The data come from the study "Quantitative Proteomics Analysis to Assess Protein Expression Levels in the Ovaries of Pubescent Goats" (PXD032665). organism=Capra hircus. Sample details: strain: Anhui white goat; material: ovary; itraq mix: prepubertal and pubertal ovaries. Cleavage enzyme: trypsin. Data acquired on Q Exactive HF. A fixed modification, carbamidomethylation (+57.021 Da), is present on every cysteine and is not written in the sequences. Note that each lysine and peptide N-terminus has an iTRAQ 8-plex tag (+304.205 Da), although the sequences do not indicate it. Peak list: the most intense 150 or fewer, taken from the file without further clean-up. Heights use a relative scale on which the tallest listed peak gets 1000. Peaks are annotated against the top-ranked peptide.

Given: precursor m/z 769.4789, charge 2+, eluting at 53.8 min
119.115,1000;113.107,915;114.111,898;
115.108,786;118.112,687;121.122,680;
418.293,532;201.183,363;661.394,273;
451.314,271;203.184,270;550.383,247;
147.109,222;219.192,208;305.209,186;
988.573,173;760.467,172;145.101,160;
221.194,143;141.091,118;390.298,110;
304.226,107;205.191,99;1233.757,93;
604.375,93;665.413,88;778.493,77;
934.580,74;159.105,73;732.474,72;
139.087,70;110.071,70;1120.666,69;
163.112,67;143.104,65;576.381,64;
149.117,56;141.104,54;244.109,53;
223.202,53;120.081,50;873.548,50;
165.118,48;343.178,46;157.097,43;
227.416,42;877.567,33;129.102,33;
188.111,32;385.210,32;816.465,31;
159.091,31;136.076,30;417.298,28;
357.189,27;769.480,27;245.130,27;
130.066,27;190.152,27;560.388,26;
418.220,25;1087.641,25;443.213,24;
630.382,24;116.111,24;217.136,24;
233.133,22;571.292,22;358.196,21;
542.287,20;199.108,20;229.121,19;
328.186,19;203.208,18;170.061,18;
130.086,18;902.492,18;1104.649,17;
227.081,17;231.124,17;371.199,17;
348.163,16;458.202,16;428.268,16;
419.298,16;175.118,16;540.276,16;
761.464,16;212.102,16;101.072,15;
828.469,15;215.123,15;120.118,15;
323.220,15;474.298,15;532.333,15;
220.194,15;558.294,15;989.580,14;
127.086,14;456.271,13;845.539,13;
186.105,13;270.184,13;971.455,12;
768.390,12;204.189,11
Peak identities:
y1	451.314
y2	550.383
y3	665.413
y4	778.493
y5	877.567
y6	934.580
y7	1120.666
b1	418.293
b2	604.375
b3	661.394
b4	760.467
b5	873.548
b6	988.573
b7	1087.641
a1	390.298
a2	576.381
parent++	769.480
int(VID)	328.186
int(WGV)	343.178
imm(W)	159.091
tag ion	305.209
tag reporter	113.107
tag reporter	114.111
tag reporter	115.108
tag reporter	116.111
tag reporter	118.112
tag reporter	119.115
tag reporter	120.118
tag reporter	121.122
b1 isotope	419.298
b4 isotope	761.464
b6 isotope	989.580
Peptide call: LWGVIDVK
P(correct): 0.99
Mods: only the fixed ones
Formula: C59[13C]14H120N16[15N]2O17
Calculated mass: 1536.9489 Da
Backbone bonds with an ion: 7 of 7
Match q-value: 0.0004
From protein: Cysteine and histidine-rich domain-containing protein 1 (CHORDC1, A0A452EHC4)
Precursor neutral mass: 1536.943 Da